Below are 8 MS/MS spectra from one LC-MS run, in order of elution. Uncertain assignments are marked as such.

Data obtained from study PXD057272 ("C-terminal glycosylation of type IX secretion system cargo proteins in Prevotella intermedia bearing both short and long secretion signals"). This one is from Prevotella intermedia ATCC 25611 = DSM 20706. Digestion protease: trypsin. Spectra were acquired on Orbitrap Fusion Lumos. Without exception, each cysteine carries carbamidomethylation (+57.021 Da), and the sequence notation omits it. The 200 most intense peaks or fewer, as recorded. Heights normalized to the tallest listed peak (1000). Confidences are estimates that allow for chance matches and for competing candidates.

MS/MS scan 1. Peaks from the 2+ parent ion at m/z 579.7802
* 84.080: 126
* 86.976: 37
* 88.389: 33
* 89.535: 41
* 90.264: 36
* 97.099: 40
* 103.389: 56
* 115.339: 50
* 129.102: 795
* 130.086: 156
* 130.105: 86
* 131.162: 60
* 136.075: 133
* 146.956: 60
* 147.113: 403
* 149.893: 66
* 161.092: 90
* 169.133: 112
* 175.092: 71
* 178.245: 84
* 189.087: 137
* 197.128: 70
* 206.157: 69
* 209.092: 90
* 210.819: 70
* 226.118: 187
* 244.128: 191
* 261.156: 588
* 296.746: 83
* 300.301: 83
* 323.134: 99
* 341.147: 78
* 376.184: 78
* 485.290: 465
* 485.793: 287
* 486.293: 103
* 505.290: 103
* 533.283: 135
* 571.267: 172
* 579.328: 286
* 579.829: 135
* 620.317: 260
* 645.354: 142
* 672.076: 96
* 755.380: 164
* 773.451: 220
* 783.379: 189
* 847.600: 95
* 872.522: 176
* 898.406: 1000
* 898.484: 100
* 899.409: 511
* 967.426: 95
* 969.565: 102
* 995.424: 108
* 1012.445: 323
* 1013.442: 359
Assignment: unknown

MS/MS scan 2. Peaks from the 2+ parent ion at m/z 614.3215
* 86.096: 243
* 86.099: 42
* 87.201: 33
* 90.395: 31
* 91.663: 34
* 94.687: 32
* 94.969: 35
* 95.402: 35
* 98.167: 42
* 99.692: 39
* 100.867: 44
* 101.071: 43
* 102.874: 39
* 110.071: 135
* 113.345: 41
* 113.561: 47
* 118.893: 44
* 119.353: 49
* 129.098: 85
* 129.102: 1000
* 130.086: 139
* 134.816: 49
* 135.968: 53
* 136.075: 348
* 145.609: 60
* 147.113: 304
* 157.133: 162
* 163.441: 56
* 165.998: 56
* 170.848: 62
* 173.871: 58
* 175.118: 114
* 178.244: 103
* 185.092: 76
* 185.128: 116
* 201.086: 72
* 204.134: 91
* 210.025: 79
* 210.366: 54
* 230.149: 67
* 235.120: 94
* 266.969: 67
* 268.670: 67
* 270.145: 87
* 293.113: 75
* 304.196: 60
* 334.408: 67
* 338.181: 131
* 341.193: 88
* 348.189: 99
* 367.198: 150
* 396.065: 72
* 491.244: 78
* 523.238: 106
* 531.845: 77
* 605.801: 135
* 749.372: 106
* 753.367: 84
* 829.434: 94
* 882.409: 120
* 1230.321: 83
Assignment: no confident match

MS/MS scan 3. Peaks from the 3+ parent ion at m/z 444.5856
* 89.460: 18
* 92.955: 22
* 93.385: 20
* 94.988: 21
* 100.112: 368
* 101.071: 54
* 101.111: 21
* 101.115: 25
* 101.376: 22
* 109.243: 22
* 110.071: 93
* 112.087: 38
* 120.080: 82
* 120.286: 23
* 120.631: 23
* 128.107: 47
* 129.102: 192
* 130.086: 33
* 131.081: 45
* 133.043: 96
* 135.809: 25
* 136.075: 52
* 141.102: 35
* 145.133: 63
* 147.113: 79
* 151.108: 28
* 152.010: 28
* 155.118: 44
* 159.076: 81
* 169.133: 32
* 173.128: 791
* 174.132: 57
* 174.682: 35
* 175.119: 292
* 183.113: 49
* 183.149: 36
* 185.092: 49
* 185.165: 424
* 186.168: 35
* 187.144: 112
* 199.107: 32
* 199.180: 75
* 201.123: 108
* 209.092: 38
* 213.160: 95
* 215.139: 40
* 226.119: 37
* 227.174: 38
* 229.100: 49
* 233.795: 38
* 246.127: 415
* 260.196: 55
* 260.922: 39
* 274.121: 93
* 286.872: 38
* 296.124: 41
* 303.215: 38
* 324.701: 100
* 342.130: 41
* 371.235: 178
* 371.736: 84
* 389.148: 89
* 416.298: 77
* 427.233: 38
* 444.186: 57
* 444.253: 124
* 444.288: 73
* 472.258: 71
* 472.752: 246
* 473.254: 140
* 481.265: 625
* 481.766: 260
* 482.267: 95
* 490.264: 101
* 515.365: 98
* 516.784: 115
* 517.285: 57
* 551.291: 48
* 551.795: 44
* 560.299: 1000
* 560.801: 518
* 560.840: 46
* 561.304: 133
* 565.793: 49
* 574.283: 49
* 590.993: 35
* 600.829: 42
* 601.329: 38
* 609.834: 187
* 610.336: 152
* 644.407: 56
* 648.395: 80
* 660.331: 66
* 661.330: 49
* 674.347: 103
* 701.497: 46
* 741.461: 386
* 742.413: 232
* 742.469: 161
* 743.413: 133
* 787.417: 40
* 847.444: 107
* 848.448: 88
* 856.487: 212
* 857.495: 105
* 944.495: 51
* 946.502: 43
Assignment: IVSAPSEGLFRR
Confidence: good
Modifications: none
Fragment ions:
  112.087 imm. R-NH3
  120.080 imm. F
  175.119 y1
  185.165 a2
  186.168 a2 iso1
  213.160 b2
  324.701 y5²⁺
  472.258 y8-H2O²⁺
  472.752 y8-NH3²⁺
  473.254 y8-NH3²⁺ iso1
  481.265 y8²⁺
  481.766 y8²⁺ iso1
  482.267 y8²⁺ iso2
  516.784 y9²⁺
  517.285 y9²⁺ iso1
  551.291 y10-H2O²⁺
  551.795 y10-H2O²⁺ iso1
  560.299 y10²⁺
  560.801 y10²⁺ iso1
  561.304 y10²⁺ iso2
  600.829 y11-H2O²⁺
  601.329 y11-H2O²⁺ iso1
  609.834 y11²⁺
  610.336 y11²⁺ iso1
  648.395 y5
  847.444 y7-NH3
  848.448 y7-NH3 iso1
  944.495 y8-NH3
Apparently also in the isolation window: TVCIDPEVIKR (3+, m/z 443.91): b2 201.123, y2 303.215, y3 416.298, y4 515.365, y5 644.407, y6 741.461, y7 856.487

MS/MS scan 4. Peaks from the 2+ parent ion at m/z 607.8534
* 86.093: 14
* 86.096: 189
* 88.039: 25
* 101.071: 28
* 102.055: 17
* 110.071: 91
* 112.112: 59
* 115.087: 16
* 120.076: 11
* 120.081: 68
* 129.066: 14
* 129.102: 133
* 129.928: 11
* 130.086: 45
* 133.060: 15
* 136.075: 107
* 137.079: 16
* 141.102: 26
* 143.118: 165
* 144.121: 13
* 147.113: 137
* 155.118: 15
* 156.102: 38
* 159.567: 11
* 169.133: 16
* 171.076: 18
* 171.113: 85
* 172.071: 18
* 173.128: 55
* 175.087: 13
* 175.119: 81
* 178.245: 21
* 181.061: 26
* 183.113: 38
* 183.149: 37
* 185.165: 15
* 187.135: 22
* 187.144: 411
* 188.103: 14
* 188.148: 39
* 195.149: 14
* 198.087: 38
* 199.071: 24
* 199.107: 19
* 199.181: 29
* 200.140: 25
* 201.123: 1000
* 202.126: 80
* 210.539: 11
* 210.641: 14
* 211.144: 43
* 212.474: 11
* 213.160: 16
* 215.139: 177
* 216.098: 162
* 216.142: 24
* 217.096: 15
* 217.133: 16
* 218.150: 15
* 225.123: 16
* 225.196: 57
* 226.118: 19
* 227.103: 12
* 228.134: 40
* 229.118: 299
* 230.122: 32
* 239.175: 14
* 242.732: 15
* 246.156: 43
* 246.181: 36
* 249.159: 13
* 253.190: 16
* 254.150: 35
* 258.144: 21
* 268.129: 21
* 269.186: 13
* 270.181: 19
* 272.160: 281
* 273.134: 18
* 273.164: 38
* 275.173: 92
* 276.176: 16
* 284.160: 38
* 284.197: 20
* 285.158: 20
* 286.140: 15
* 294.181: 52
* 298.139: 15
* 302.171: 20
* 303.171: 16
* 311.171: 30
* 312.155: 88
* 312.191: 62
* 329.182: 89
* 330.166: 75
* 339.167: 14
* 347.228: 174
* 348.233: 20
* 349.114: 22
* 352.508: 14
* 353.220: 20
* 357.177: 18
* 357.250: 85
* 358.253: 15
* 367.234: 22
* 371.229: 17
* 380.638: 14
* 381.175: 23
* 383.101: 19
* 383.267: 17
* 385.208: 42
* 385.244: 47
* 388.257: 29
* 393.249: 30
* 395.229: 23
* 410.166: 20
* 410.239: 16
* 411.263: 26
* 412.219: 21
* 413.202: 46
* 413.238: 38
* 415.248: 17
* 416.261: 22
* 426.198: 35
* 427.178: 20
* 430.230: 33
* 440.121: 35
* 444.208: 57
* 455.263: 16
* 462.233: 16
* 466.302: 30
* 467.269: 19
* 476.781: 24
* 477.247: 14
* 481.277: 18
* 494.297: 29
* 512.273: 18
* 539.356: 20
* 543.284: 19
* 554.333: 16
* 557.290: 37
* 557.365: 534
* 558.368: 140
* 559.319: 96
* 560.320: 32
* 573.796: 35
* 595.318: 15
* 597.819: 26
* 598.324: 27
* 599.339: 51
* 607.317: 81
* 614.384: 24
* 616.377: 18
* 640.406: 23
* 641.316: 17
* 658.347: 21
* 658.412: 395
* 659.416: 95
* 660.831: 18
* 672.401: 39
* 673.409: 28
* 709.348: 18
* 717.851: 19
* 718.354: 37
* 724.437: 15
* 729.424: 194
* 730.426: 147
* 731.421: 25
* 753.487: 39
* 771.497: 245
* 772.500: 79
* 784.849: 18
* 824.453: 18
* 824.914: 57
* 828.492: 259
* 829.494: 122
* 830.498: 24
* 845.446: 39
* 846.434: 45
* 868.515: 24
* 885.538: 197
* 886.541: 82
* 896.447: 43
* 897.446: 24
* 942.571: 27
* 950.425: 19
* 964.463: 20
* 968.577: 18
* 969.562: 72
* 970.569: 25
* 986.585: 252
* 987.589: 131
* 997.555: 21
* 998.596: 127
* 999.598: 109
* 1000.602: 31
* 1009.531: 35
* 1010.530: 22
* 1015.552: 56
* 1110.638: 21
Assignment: DITNLTPITVK
Confidence: good
Competing matches: DITNLTPISIK (speculative)
Modifications: none
Fragment ions for the leading candidate:
  86.096 imm. L/I
  88.039 a1
  129.102 y1-H2O
  130.086 y1-NH3
  147.113 y1
  171.113 int(TP-CO)
  183.149 int(PI-CO)
  188.103 int(TN-CO)
  198.087 int(TN-H2O)
  199.107 int(TP)
  200.140 int(NL-CO)
  201.123 a2
  202.126 a2 iso1
  211.144 int(PI)
  216.098 int(TN)
  228.134 int(NL)
  229.118 b2
  230.122 b2 iso1
  246.181 y2
  270.181 y5-H2O²⁺
  294.181 int(LTP-H2O)
  302.171 a3
  311.171 int(ITN-H2O)
  312.155 b3-H2O
  312.191 int(LTP)
  329.182 int(ITN)
  330.166 b3
  347.228 y3
  348.233 y3 iso1
  411.263 int(PITV)
  413.238 int(TPIT)
  426.198 b4-H2O
  427.178 b4-NH3
  430.230 int(TNLT)
  444.208 b4
  539.356 y5-H2O
  557.290 b5
  557.365 y5
  558.368 y5 iso1
  599.339 precursor-NH3²⁺
  640.406 y6-H2O
  641.316 b6-NH3
  658.412 y6
  659.416 y6 iso1
  753.487 y7-H2O
  771.497 y7
  772.500 y7 iso1
  868.515 y8-NH3
  885.538 y8
  886.541 y8 iso1
  968.577 y9-H2O
  969.562 y9-NH3
  970.569 y9-NH3 iso1
  986.585 y9
  987.589 y9 iso1
Apparently also in the isolation window: TLGIVGLGNIGAK (2+, m/z 606.87): b2 215.139, y2 218.150, b3 272.160, y3 275.173, b4 385.244, y4 388.257, y6 559.319, y7 672.401, y8 729.424, y9 828.492, y11 998.596

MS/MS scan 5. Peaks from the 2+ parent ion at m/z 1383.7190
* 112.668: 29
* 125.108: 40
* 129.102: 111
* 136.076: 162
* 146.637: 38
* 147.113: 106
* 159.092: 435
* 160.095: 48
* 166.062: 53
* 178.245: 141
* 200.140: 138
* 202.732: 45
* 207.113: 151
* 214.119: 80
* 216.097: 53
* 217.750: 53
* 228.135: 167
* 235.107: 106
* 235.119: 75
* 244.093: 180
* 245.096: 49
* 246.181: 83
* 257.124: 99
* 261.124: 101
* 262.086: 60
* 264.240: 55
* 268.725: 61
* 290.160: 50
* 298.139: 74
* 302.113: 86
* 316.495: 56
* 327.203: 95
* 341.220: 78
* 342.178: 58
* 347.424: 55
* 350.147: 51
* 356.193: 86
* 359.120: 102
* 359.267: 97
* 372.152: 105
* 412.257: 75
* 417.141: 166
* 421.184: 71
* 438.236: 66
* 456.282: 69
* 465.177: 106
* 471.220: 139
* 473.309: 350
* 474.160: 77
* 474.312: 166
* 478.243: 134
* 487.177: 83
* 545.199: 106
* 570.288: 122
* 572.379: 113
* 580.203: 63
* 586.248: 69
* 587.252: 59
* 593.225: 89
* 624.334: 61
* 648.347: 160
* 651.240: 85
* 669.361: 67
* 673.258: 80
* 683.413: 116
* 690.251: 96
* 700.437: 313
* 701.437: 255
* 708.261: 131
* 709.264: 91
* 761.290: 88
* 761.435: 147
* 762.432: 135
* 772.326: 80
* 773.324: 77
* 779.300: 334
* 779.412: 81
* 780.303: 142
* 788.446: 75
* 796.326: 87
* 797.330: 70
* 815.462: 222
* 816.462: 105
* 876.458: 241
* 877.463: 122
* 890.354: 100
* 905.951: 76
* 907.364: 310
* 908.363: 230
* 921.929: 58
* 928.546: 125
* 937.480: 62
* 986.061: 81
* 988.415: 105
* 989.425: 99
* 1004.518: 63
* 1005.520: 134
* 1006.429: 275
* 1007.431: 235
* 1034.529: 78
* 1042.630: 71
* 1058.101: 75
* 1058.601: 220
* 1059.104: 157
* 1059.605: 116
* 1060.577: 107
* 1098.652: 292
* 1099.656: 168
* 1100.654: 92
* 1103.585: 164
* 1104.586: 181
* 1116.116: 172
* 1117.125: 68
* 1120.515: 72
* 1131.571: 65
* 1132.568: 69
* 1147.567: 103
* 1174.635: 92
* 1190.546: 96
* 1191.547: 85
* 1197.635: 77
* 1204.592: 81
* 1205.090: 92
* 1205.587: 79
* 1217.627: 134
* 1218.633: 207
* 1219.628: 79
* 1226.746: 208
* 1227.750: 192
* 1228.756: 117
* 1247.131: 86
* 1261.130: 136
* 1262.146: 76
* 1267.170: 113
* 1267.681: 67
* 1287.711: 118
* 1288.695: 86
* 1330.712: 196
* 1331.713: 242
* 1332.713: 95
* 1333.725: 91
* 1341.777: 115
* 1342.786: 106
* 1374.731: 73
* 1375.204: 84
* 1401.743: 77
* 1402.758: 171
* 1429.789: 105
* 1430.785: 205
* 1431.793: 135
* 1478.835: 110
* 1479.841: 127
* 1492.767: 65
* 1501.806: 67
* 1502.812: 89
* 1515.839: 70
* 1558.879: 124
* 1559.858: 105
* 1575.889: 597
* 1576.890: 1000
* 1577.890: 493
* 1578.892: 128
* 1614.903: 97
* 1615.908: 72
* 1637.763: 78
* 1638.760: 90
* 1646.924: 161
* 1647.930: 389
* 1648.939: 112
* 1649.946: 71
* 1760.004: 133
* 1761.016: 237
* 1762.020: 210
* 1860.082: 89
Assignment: no reliable match
Some peaks fit a peptide that may have been co-isolated: AYWDDGAQVLAPHDKGIIDQVNLVK (2+, m/z 1383.22): y1 147.113, b2 235.107, y2 246.181, y3 359.267, y4 473.309, y5 572.379, b5 651.240, y6 700.437, b6 708.261, b7 779.300, y7 815.462, b8 907.364, y8 928.546, b9 1006.429, y10 1098.652, b11 1190.546, y11 1226.746, y12 1341.777, y13 1478.835, y14 1575.889, y15 1646.924, y16 1760.004

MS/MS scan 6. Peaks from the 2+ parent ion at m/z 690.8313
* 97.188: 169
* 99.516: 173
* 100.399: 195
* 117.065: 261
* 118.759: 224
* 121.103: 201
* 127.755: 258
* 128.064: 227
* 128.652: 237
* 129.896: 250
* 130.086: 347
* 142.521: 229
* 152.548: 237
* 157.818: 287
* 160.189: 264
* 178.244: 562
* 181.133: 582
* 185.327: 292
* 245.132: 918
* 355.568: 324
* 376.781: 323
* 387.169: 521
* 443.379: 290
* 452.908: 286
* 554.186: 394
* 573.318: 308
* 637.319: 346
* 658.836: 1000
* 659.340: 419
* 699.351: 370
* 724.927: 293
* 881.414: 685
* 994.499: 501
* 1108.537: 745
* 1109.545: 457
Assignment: SANGGDNFLFNPK
Confidence: speculative
Fragment ions:
  130.086 y1-NH3
  387.169 b5
  994.499 y8
  1108.537 y10
  1109.545 y10 iso1

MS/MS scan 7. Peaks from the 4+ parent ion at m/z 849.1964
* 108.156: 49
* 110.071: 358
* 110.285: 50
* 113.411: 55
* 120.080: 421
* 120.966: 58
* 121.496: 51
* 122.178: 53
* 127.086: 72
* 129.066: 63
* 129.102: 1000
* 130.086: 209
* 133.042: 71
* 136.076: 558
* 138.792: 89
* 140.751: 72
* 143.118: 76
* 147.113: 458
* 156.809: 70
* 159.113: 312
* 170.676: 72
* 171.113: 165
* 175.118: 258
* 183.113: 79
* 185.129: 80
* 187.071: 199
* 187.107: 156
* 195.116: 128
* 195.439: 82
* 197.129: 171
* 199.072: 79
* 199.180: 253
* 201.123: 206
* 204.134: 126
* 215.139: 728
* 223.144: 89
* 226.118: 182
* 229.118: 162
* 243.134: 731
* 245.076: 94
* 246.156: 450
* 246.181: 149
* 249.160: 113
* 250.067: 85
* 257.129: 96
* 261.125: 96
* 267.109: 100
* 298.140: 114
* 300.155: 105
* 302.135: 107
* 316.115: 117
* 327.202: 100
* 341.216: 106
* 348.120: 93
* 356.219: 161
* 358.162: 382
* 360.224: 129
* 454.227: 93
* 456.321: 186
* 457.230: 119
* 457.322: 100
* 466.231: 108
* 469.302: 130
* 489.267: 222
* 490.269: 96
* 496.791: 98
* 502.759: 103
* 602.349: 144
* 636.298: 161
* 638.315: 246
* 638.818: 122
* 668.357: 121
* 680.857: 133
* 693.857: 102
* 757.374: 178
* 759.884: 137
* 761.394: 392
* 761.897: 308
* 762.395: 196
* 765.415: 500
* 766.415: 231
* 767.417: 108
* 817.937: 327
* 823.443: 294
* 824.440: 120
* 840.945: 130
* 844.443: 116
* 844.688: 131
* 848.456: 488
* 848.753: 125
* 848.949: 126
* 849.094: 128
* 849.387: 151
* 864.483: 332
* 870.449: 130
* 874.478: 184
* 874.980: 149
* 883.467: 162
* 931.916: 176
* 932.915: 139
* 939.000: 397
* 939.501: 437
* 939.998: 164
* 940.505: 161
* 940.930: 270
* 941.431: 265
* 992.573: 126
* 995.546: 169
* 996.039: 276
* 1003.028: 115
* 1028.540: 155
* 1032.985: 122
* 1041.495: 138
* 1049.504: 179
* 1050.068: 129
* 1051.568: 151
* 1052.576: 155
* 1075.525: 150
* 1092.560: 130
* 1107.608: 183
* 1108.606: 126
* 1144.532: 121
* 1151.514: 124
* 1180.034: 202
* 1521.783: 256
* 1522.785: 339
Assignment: unknown

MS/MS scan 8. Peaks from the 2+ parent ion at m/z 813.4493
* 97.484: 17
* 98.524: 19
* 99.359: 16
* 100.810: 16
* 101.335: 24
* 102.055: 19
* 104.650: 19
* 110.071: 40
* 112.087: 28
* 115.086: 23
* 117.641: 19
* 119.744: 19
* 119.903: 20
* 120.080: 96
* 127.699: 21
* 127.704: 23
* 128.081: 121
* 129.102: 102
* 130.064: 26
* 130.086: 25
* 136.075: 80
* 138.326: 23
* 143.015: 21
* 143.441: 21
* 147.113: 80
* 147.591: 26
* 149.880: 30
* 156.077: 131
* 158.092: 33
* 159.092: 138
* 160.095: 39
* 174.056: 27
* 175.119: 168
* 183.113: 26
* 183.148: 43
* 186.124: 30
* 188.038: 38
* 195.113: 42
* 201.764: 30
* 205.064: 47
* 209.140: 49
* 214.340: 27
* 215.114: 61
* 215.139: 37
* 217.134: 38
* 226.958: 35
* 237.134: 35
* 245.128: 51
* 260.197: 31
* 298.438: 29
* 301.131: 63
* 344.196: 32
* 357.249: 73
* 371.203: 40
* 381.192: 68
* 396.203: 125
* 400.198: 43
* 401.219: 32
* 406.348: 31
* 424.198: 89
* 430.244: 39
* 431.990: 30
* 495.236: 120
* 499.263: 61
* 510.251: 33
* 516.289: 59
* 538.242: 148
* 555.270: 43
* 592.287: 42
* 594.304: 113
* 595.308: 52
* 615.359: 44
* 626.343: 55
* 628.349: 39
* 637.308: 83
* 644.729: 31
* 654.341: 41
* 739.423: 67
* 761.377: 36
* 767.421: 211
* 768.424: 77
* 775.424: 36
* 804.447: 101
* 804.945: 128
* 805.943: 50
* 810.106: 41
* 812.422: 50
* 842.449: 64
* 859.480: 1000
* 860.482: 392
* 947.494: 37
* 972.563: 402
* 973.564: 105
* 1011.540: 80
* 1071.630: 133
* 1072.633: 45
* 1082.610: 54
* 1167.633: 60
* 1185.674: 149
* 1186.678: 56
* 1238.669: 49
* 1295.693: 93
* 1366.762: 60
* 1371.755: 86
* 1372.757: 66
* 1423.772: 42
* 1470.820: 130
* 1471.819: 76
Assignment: unknown